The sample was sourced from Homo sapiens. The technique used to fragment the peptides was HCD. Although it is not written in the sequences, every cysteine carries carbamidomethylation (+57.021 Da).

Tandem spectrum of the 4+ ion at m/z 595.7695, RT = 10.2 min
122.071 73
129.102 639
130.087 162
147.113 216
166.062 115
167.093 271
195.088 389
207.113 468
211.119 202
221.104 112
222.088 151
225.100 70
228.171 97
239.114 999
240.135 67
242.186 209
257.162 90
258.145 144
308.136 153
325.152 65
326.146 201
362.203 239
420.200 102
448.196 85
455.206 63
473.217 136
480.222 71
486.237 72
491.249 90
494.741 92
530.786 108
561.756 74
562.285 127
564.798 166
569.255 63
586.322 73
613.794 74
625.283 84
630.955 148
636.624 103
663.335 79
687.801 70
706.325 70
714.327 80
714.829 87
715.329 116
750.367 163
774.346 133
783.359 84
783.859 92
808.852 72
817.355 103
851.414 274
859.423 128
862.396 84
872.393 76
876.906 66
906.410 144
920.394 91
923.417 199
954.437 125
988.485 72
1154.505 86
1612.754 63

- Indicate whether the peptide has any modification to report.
  None to report.

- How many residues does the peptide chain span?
  22 residues in total.

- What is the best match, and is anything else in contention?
  THSFPSSAHSDTHHTSTAESQK
Match confidence: firm

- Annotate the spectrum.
  147.113 → y1
362.203 → y3
491.249 → y4
562.285 → y5
663.335 → y6
750.367 → y7
851.414 → y8
988.485 → y9
494.741 → y9++
613.794 → y11++
714.829 → y13++
783.359 → y14++
862.396 → y16++
954.437 → y18++
636.624 → y18+++
239.114 → b2
326.146 → b3
473.217 → b4
1154.505 → b11
129.102 → y1-H2O
130.087 → y1-NH3
257.162 → y2-H2O
258.145 → y2-NH3
486.237 → y9-NH3++
706.325 → y13-NH3++
774.346 → y14-H2O++
221.104 → b2-H2O
308.136 → b3-H2O
455.206 → b4-H2O
687.801 → b13-H2O++
211.119 → a2
225.100 → int HS
480.222 → int PSSAH
715.329 → y13++ isotope
783.859 → y14++ isotope

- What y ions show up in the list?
  y1, y3, y4, y5, y6, y7, y8, y9, y11, y13, y14, y16 and y18.